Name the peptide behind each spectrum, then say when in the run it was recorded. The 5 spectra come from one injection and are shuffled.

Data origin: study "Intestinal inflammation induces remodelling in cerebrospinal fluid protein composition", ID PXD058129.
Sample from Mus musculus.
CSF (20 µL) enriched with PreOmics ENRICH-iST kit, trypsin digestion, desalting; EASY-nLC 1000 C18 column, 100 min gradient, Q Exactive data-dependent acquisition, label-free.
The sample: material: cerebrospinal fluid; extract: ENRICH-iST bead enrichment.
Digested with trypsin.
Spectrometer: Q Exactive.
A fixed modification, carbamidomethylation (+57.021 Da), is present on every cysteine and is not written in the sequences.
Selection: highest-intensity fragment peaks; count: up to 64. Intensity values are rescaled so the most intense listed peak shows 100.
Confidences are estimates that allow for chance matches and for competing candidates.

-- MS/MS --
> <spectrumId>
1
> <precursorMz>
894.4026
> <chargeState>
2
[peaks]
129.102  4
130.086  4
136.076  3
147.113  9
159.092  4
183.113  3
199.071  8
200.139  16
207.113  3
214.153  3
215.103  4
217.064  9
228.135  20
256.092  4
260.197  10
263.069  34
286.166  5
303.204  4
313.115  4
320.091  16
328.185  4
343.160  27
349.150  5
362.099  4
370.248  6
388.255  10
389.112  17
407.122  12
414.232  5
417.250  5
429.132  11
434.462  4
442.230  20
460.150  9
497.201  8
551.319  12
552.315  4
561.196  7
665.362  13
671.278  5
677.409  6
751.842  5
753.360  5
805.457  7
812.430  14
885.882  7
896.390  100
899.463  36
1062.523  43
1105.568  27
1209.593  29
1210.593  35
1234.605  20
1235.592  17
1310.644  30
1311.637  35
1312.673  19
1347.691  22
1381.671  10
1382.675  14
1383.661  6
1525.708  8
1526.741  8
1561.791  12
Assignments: y1-18 129.102; y1-17 130.086; immonium Y 136.076; y1 147.113; b2-64 199.071; b3-64 256.092; y2 260.197; b2 263.069; b3 320.091; int SFN 349.150; y3-18 370.248; y3 388.255; b4-18 389.112; b4 407.122; b5-18 460.150; y4 551.319; b6-18 561.196; y5 665.362; y6 812.430; precursor-17^2+ 885.882; y7 899.463; y8 1062.523; y9 1209.593; y9 isotope 1210.593; y10 1310.644; y10 isotope 1311.637; y11 1381.671; y11 isotope 1382.675
Best hit: M(+15.99)DGSATFYSFNYQIK - 0.99
Retention time: 54.4 min

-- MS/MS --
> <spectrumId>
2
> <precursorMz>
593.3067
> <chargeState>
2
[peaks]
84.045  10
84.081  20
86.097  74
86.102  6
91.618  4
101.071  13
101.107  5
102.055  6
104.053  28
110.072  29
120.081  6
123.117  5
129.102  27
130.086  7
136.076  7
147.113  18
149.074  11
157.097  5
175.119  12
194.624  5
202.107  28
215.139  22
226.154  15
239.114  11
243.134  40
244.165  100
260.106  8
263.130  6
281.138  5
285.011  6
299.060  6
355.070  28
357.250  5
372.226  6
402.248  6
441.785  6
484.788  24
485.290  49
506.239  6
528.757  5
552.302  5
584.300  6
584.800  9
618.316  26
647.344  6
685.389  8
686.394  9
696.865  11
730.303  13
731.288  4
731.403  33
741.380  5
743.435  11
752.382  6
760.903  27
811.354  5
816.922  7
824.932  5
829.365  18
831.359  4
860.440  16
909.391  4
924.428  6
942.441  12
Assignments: immonium K-17 84.081; immonium L/I 86.097; immonium K 101.107; immonium M 104.053; immonium H 110.072; y1-18 129.102; y1-17 130.086; y1 147.113; y2-18 226.154; b2 239.114; y2 244.165; y3 357.250; precursor-18^2+ 584.300; b6 730.303; b7-18 811.354; b7 829.365; b8 942.441
Best hit: HTM(+15.99)SWAVIPK - 0.99
Retention time: 36.6 min

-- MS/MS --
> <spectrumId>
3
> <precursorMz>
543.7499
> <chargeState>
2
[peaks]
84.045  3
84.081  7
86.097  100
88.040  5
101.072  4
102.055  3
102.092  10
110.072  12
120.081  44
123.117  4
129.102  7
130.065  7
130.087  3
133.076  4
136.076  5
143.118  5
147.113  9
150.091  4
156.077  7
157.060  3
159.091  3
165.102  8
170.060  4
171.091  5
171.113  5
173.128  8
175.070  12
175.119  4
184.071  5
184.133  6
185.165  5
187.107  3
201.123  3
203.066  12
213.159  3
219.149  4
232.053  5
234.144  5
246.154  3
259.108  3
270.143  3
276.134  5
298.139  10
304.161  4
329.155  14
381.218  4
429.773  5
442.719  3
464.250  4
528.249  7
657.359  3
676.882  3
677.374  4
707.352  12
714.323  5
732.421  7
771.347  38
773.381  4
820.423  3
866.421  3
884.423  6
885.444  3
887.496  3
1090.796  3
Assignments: immonium K-17 84.081; immonium L/I 86.097; a1 88.040; immonium F 120.081; y1-18 129.102; y1-17 130.087; int IG-28 143.118; y1 147.113; immonium W 159.091; int IG 171.113; int SI-28 173.128; a2 175.070; int SI 201.123; b2 203.066; y2 234.144; b3-18 298.139; y3 381.218; y7^2+ 442.719; y4-64 464.250; y4 528.249; y6-64 707.352; y5 714.323; y6 771.347; y7-18 866.421; y7 884.423
Best hit: DSIGWM(+15.99)FSK - 0.99
Retention time: 46.9 min

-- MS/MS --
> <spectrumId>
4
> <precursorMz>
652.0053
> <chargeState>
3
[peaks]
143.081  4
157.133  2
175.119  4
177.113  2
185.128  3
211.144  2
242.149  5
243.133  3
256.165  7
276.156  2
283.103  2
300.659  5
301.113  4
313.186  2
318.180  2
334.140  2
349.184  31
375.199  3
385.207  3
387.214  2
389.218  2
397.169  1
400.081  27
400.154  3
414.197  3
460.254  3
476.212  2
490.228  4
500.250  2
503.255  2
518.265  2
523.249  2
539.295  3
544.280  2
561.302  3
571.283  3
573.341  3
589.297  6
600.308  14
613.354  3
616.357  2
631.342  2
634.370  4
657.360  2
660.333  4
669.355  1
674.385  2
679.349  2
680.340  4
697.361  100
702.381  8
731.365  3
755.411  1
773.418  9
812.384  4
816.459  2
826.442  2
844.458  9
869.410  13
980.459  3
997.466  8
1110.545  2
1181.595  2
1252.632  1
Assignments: b2 143.081; int AL-28 157.133; y1 175.119; int AL 185.128; int LQ 242.149; int LE 243.133; b3 256.165; y5^2+ 300.659; int QGD 301.113; int ALQ 313.186; int GFL 318.180; int EGF 334.140; y6^2+ 349.184; y3 375.199; b4 385.207; int GFLA 389.218; int LQGD 414.197; y9-18^2+ 490.228; y4 503.255; int PPQAE 523.249; a6 561.302; b6-18 571.283; b6 589.297; y5 600.308; a7 674.385; y6-18 679.349; y6-17 680.340; y6 697.361; b7 702.381; b8-18 755.411; b8 773.418; y7 812.384; a9 816.459; b9-18 826.442; b9 844.458; y8 869.410; y9 997.466; y10 1110.545; y11 1181.595; y12 1252.632
Best hit: AALEGFLAALQGDPPQAER - 0.99
Retention time: 70.2 min

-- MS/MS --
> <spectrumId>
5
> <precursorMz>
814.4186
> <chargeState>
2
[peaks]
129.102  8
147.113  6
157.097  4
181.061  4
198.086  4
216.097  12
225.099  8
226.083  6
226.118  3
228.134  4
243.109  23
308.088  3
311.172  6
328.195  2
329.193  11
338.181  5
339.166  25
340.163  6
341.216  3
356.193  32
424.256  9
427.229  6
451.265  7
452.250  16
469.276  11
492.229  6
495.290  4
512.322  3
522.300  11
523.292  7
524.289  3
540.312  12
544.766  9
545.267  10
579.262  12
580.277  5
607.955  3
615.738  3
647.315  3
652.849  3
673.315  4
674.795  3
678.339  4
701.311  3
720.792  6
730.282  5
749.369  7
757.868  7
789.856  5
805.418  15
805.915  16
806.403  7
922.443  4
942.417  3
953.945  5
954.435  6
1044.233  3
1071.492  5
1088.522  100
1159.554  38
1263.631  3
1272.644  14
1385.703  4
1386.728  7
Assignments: y1-18 129.102; y1 147.113; b2-18 225.099; b2-17 226.083; int PQ 226.118; int NL 228.134; b2 243.109; a3 328.195; b3-18 338.181; b3-17 339.166; int PQN 340.163; int NLL 341.216; b3 356.193; b4-18 451.265; b4-17 452.250; b4 469.276; y4 492.229; a5 512.322; b5-18 522.300; b5-17 523.292; b5 540.312; y10^2+ 544.766; y10^2+ isotope 545.267; y5 579.262; y11^2+ 580.277; y6 678.339; y7 749.369; precursor-18^2+ 805.418; precursor-17^2+ 805.915; y10-17 1071.492; y10 1088.522; y11 1159.554; y12 1272.644
Best hit: QNLLAPQNAVSSEEK - 0.99
Retention time: 36.7 min